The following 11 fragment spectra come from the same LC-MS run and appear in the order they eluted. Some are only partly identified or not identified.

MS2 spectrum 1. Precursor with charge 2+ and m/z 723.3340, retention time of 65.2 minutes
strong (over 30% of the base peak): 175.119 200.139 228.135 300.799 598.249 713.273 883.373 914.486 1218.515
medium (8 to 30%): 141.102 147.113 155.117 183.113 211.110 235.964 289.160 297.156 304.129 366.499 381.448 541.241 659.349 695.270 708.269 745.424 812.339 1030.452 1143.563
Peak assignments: 147.113 y1 +K; 598.249 y5; 713.273 y6 +D; 812.339 y7 +V; 883.373 y8 +A; 1030.452 y9 +F; 1218.515 y11 +ST; 228.135 b2 +NL; 695.270 y6-H2O; 211.110 b2-NH3; 297.156 b3-H2O; 200.139 a2
Match: NLSTFAVDGKDC[Trioxidation]K [80%]

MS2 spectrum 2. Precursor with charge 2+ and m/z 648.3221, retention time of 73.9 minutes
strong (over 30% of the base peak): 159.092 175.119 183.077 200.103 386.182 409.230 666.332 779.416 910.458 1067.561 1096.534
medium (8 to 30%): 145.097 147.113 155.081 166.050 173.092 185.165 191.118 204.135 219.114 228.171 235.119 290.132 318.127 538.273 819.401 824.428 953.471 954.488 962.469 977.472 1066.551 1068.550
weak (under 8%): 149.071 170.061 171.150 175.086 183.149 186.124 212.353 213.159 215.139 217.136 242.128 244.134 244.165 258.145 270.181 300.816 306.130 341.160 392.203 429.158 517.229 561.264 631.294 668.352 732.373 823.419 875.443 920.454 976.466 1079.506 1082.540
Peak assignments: 175.119 y1 +R; 409.230 y3 +PH; 538.273 y4 +E; 666.332 y5 +Q; 779.416 y6 +I; 910.458 y7 +M; 1096.534 y8 +W; 200.103 b2 +AQ; 386.182 b3 +W; 517.229 b4 +M; 561.264 b9^2; 392.203 y3-NH3; 1079.506 y8-NH3; 183.077 b2-NH3; 235.119 int(PH); 290.132 int(WM-CO); 318.127 int(WM); 159.092 Imm-W
Match: AQWMIQEPHR [99%]
PTMs: none
Precursor error: +4.3 ppm
Cleavage: one end was not made by the enzyme
Order not fixed by the main ion series: A1-Q2, P8-H9

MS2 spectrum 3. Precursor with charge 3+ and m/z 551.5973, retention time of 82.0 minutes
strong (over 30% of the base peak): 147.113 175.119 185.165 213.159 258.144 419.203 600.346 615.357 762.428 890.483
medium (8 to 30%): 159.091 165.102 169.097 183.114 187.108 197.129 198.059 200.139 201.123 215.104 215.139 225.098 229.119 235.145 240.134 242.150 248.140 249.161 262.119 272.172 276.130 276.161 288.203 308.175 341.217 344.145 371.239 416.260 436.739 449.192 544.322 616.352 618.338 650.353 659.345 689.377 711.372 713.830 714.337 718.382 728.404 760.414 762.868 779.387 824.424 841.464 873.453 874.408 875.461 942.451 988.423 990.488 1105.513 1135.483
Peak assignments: 147.113 y1 +K; 650.353 y5; 779.387 y6 +E; 942.451 y7 +Y; 1105.513 y8 +Y; 713.830 y11^2 +PSH; 258.144 y2-H2O; 714.337 y11^2 M+1
Match: GAPPSHYYENFLEK isolated at M+1 [90%]
PTMs: none
Order not fixed by the main ion series: G1-P3, P4-H6, N10-E13

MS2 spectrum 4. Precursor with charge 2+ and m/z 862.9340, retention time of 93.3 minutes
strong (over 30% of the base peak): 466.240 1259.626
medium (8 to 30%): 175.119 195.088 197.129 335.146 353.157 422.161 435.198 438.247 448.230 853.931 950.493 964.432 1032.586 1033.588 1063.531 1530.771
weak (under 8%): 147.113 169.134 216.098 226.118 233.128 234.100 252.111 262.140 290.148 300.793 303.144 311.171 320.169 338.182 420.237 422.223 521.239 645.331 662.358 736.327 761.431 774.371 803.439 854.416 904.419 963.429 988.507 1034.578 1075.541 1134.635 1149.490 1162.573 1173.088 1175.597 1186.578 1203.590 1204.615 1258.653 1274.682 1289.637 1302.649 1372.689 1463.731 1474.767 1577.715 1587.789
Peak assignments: 175.119 y1 +R; 290.148 y2 +D; 964.432 y8; 1162.573 y10 +VV; 1259.626 y11 +P; 1372.689 y12 +I; 1530.771 y14 +GT; 1587.789 y15 +G; 195.088 b2 +HG; 252.111 b3 +G; 353.157 b4 +T; 466.240 b5 +I; 662.358 b7 +PV; 761.431 b8 +V; 234.100 b3-H2O; 335.146 b4-H2O; 448.230 b5-H2O; 438.247 a5; 853.931 prec-H2O^2; 854.416 prec-NH3^2; 169.134 int(PV-CO); 197.129 int(PV); 216.098 int(GGT)
Match: HGGTIPVVPTAEFQ[Deamidated]DR [90%]
PTMs: deamidation on Q14
Precursor error: +0.3 ppm
Order not fixed by the main ion series: P9-Q14

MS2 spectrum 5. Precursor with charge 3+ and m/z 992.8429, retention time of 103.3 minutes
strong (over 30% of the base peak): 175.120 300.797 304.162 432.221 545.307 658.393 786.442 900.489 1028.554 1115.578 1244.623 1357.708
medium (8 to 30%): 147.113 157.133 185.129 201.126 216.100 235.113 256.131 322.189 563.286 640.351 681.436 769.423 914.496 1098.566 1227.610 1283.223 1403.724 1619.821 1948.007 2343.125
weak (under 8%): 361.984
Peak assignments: 175.120 y1 +R; 304.162 y2 +E; 432.221 y3 +Q; 545.307 y4 +L; 658.393 y5 +L; 786.442 y6 +Q; 900.489 y7 +N; 1028.554 y8 +Q; 1115.578 y9 +S; 1244.623 y10 +E; 1357.708 y11 +L; 185.129 b2 +LA; 914.496 b9; 1098.566 b11 +PS; 1403.724 b14 +ASF; 769.423 y6-NH3; 1227.610 y10-NH3; 157.133 a2; 216.100 int(SQ); 256.131 int(PSA)
Match: LASSEGLQKPSASFSQLESQNQLLQER isolated at M+1 [99%]
PTMs: none
Order not fixed by the main ion series: L1-A2, S3-K9, P10-S11, A12-F14, S15-Q16

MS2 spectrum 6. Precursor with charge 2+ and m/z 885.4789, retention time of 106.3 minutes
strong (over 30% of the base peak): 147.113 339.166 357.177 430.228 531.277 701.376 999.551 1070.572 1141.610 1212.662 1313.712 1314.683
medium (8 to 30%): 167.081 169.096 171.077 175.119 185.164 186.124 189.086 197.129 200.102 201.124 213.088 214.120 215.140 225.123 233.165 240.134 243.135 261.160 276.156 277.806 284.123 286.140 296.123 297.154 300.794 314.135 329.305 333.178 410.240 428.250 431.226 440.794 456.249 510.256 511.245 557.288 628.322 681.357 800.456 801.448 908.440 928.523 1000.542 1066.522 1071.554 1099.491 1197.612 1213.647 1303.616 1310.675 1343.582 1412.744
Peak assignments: 147.113 y1 +K; 276.156 y2 +E; 333.178 y3 +G; 430.228 y4 +P; 531.277 y5 +T; 701.376 y7 +GL; 800.456 y8 +V; 928.523 y9 +Q; 999.551 y10 +A; 1070.572 y11 +A; 1141.610 y12 +A; 1212.662 y13 +A; 1313.712 y14 +T; 243.135 b2 +EL; 357.177 b3 +N; 456.249 b4 +V; 557.288 b5 +T; 628.322 b6 +A; 225.123 b2-H2O; 339.166 b3-H2O; 681.357 b7-H2O; 215.140 a2; 428.250 a4; 186.124 int(NV-CO); 200.102 int(AQ); 201.124 int(VT); 214.120 int(NV); 284.123 int(PGE)
Match: ELNVTAAAAQVGLTPGEK isolated at M+1 [99%]
PTMs: none
Order not fixed by the main ion series: E1-L2, G12-L13

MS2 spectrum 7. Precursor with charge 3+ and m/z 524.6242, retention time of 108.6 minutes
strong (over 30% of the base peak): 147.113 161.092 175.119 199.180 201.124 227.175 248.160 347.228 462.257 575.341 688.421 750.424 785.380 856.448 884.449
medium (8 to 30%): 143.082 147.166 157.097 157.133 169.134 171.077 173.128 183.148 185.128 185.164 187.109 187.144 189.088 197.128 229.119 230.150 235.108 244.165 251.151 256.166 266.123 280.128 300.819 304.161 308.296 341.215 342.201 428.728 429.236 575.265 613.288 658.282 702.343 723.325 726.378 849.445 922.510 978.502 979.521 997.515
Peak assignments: 147.113 y1 +K; 248.160 y2 +T; 347.228 y3 +V; 462.257 y4 +D; 575.341 y5 +L; 688.421 y6 +I; 189.088 b2 +TS; 702.343 b6; 785.380 b7 +T[Dehydrated]; 884.449 b8 +V; 230.150 y2-H2O; 171.077 b2-H2O; 979.521 b9-H2O; 161.092 a2; 856.448 a8; 173.128 int(VT-CO); 199.180 int(IL-CO); 201.124 int(VT); 227.175 int(IL); 229.119 int(LD); 342.201 int(ILD); 429.236 int(LDVT)
Match: TSDRLET[Dehydrated]VILDVTK [80%]

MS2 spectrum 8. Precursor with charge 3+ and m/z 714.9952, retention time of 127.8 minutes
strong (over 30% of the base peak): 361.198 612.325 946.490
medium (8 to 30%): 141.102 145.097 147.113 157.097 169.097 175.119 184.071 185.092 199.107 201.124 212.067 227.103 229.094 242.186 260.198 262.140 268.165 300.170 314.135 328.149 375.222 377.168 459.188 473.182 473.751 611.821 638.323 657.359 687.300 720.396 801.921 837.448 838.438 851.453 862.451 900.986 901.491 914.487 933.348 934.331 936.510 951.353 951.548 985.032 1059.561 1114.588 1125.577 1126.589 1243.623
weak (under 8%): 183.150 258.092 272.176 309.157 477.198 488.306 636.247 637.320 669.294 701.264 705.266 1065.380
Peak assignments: 147.113 y1 +K; 260.198 y2 +L; 375.222 y3 +D; 488.306 y4 +I; 720.396 y6 +TM; 946.490 y8 +PE; 473.751 y8^2; 1059.561 y9 +L; 229.094 b2 +NN; 701.264 b6; 951.353 b8 +YS; 242.186 y2-H2O; 212.067 b2-NH3; 933.348 b8-H2O; 934.331 b8-NH3; 1065.380 b9-NH3; 328.149 int(PET); 459.188 int(PETM); 473.182 int(NPC[Carbamidomethyl]T); 636.247 int(PC[Carbamidomethyl]TNY); 687.300 int(PETMID)
Match: NNPC[Carbamidomethyl]TNYSMLPETMIDLK isolated at M+2 [98%]
PTMs: carbamidomethylation on C4
Order not fixed by the main ion series: P3-N6, Y7-S8, P11-E12, T13-M14

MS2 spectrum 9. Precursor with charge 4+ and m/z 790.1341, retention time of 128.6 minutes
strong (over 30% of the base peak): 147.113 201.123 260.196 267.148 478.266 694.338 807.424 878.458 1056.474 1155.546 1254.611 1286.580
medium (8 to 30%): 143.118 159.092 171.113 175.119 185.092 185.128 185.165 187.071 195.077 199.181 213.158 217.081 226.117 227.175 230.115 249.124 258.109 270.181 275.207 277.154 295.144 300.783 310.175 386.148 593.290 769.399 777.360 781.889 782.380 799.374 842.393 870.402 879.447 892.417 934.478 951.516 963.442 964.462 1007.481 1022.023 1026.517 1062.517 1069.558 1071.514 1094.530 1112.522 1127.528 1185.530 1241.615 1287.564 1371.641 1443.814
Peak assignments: 147.113 y1 +K; 310.175 y2 +Y; 478.266 y4 +PA; 593.290 y5 +D; 694.338 y6 +T; 807.424 y7 +L; 878.458 y8 +A; 1094.530 y10 +SE; 1371.641 y13 +GGY; 799.374 b8; 870.402 b9 +A; 1056.474 b11 +GE; 1155.546 b12 +V; 1254.611 b13 +V; 258.109 int(AGE)
Match: SFGHPSSVAGEVVFNTGLGGYSEALTDPAYK [90%]
PTMs: none
Precursor error: +1.0 ppm
Cleavage: one end was not made by the enzyme
Order not fixed by the main ion series: S1-V8, G10-E11, F14-L18, G19-Y21, S22-E23, P28-A29

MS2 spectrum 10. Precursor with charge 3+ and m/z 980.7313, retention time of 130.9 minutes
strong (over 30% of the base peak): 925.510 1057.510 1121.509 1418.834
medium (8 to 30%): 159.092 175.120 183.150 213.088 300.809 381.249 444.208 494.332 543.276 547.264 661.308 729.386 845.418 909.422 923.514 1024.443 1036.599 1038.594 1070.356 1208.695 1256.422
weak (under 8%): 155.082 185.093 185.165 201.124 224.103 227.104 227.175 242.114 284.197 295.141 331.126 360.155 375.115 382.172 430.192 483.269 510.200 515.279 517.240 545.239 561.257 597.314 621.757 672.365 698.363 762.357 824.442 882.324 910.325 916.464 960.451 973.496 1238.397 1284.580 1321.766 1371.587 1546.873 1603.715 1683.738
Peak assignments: 175.120 y1 +R; 547.264 y4 +PQM[Oxidation]; 661.308 y5 +N; 762.357 y6 +T; 909.422 y7 +F; 1024.443 y8 +D; 1121.509 y9 +P; 561.257 y9^2; 1284.580 y10 +Y; 1371.587 y11 +S; 1683.738 y15; 375.115 b4; 910.325 b8; 1070.356 b9 +C[Carbamidomethyl]; 1256.422 b10 +W; 483.269 y4-CH4SO; 597.314 y5-CH4SO; 698.363 y6-CH4SO; 960.451 y8-CH4SO; 1057.510 y9-CH4SO; 1238.397 b10-H2O; 882.324 a8; 224.103 int(PGS-H2O); 242.114 int(PGS); 360.155 int(PDF); 159.092 Imm-W
Match: DGSDYEGWC[Carbamidomethyl]WPGSASYPDFTNPQM[Oxidation]R isolated at M+1 [90%] or DGSDYEGWC[Carbamidomethyl]WPGSASYPDFTNP[Oxidation]QMR isolated at M+1 [5%]
PTMs: carbamidomethylation on C9 and oxidation on M24
Order not fixed by the main ion series: D1-D4, Y5-W8, P11-A14, P22-M24

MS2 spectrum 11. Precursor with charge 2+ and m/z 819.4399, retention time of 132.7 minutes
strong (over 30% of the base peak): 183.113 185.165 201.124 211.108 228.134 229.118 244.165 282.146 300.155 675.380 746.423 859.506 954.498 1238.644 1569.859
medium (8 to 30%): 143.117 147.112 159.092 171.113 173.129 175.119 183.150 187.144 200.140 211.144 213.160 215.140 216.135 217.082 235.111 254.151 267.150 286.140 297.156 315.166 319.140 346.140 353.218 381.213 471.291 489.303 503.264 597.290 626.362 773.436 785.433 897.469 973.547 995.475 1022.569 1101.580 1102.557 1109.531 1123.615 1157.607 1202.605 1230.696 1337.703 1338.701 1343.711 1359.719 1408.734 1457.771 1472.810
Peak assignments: 147.112 y1 +K; 244.165 y2 +P; 471.291 y4 +NL; 675.380 y6 +GF; 746.423 y7 +A; 859.506 y8 +L; 1022.569 y9 +Y; 1123.615 y10 +T; 1238.644 y11 +D; 1337.703 y12 +V; 1408.734 y13 +A; 229.118 b2 +EV; 300.155 b3 +A; 211.108 b2-H2O; 282.146 b3-H2O; 381.213 b4-H2O; 597.290 b6-H2O; 201.124 a2; 143.117 int(VA-CO); 171.113 int(VA); 183.150 int(LP-CO); 200.140 int(NL-CO); 211.144 int(LP); 217.082 int(DT); 228.134 int(NL); 286.140 int(AVD); 319.140 int(GFN); 1338.701 y12 M+1
Match: EVAVDTYLAGFNLPK isolated at M+1 [90%]
PTMs: none
Order not fixed by the main ion series: E1-V2, G10-F11, N12-L13

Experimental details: organism=Rattus norvegicus. The digestion used trypsin. Acquisition details: instrument Q Exactive, fragmentation HCD.